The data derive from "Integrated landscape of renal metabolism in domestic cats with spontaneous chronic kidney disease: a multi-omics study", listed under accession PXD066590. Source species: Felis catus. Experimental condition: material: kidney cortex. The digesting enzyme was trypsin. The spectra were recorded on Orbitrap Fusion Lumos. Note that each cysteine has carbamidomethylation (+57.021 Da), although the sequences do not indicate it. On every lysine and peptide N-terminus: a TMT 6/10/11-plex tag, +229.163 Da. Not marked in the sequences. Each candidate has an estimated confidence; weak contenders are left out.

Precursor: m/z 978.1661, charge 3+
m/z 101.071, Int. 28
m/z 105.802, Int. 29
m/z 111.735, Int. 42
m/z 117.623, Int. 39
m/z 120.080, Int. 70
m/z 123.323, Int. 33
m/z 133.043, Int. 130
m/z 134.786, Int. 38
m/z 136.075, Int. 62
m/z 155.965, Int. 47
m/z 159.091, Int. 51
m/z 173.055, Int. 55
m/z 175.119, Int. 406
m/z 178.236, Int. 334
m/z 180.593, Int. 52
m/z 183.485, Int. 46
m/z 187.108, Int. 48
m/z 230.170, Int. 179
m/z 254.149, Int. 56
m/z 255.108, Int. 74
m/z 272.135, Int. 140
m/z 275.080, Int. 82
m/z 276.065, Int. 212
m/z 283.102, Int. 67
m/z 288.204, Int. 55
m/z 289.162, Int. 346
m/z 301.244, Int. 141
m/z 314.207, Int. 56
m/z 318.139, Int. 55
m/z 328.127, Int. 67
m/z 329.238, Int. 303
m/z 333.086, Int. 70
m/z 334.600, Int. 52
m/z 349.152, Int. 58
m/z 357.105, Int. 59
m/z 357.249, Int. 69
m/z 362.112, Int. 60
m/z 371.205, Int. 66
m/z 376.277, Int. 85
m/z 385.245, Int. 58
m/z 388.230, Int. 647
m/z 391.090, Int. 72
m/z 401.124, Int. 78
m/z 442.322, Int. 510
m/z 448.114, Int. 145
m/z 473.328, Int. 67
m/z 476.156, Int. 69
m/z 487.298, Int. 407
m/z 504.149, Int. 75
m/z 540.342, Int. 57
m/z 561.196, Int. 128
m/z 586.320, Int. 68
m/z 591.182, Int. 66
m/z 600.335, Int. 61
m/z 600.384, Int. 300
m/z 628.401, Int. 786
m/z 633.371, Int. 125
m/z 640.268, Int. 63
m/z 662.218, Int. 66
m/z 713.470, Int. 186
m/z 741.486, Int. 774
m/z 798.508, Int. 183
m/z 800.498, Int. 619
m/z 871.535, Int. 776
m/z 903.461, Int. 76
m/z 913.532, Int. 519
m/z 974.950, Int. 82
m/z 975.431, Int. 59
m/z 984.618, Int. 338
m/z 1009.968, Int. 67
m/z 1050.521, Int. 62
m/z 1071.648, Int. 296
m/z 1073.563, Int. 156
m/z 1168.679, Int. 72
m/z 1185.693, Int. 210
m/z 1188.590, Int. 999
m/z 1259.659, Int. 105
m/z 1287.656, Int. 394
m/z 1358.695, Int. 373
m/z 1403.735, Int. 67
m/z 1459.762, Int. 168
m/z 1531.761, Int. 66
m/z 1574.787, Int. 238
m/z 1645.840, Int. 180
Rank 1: VLWLGDCDVAN[+0.9840]GGCNSLASLLVVNR
Assignment confidence: 98%
Chemical formula: C123[13C]4H207N34[15N]O40S2
Theoretical neutral mass: 2931.4786 Da
Precursor error: -0.7 ppm
Intensity explained: 79%
Cleavages seen: 22 of 24
Taxon: Felis catus
Precursor neutral mass: 2931.476 Da
Residues the ladder does not order: G12-C14
Peak assignments:
m/z 1188.590: b8
m/z 628.401: b3
m/z 871.535: y8
m/z 741.486: b4
m/z 388.230: y3
m/z 800.498: y7
m/z 913.532: b6
m/z 442.322: b2
m/z 487.298: y4
m/z 175.119: y1
m/z 1287.656: b9
m/z 1358.695: b10
m/z 289.162: y2
m/z 984.618: y9
m/z 329.238: b1
m/z 600.384: y5
m/z 1071.648: y10
m/z 1574.787: y15
m/z 276.065: int(DC)
m/z 1185.693: y11
m/z 713.470: y6
m/z 798.508: b5
m/z 1645.840: y16
m/z 230.170: tag ion
m/z 1459.762: y14
m/z 1073.563: b7
m/z 448.114: int(GDCD)
m/z 301.244: a1
m/z 272.135: y2-NH3
m/z 133.043: immonium C(cam)
m/z 1259.659: a9
m/z 275.080: int(CN)
m/z 391.090: int(DCD)
m/z 333.086: int(GDC)
m/z 371.205: y3-NH3
m/z 362.112: int(CNS)
m/z 385.245: int(LASL)
m/z 314.207: int(SLL)
m/z 173.055: int(GD)
m/z 159.091: immonium W